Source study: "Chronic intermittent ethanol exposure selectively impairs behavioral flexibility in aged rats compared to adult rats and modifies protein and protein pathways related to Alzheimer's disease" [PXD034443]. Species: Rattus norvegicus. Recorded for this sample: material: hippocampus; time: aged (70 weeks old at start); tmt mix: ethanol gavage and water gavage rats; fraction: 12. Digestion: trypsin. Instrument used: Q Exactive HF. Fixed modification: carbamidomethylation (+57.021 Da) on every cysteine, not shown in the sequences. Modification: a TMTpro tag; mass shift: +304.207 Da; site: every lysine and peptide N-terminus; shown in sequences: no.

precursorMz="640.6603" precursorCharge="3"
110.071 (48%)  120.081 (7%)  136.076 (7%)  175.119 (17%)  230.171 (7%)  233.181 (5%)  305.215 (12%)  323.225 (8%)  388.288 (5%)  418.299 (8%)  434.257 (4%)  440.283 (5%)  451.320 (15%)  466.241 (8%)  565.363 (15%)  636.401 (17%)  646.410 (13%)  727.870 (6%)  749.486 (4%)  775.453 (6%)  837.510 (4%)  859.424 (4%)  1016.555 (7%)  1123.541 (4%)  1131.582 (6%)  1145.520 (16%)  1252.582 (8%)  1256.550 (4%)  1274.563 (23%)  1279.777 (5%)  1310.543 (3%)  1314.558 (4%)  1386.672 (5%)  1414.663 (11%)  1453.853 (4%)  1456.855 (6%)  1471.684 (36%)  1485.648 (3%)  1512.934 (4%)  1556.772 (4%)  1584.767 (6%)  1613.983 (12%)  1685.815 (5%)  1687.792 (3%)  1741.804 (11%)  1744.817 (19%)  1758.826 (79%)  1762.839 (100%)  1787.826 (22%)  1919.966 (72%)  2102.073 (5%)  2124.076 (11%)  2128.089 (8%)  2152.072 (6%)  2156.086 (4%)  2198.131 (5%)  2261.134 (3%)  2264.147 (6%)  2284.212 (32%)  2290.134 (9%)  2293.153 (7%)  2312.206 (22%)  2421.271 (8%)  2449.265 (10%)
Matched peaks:
y1 +R 175.12
y3 +YQ 466.24
y9 1145.52
y10 +E 1274.56
b1 +I 418.30
b3 +LD 646.41
b4 +E 775.45
y10-H2O 1256.55
y12-NH3 1485.65
precursor 1919.97
imm(Y) 136.08
cleaved tag 305.22
First choice: ILDETQEAVEYQR and a sodium ion in place of a proton (+21.982 Da), position not fixed by the fragments 0.40